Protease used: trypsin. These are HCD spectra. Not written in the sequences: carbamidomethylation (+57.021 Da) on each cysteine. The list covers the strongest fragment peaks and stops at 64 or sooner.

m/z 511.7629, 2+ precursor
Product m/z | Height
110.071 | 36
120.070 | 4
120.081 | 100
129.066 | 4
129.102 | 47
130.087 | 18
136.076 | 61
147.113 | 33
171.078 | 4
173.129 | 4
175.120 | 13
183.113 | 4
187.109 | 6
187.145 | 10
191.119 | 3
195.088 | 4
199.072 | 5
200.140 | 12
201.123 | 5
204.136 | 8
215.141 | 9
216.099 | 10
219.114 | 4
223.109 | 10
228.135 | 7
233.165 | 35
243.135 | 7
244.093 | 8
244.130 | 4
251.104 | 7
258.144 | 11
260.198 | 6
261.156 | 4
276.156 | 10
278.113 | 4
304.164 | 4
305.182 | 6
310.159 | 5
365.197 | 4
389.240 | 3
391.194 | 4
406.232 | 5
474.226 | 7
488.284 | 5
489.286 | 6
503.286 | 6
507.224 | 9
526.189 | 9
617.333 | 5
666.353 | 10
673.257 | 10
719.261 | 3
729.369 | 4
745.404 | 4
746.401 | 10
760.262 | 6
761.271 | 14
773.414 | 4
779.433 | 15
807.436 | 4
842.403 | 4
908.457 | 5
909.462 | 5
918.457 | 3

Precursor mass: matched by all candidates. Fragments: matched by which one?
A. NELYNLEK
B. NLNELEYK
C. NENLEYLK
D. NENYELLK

NELYNLEK, labeled A. Matched ions (b and y): 7 for A, 3 for B, 5 for C and 5 for D.

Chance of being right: 99%
Fragment annotation:
- Y immonium, 136.076
- y_1-H2O, 129.102
- y_1, 147.113
- y_1-NH3, 130.087
- y_6, 779.433
- y_2-H2O, 258.144
- y_5, 666.353
- a_2, 216.099
- y_2, 276.156
- b_2, 244.093
- y_4, 503.286
- y_3, 389.240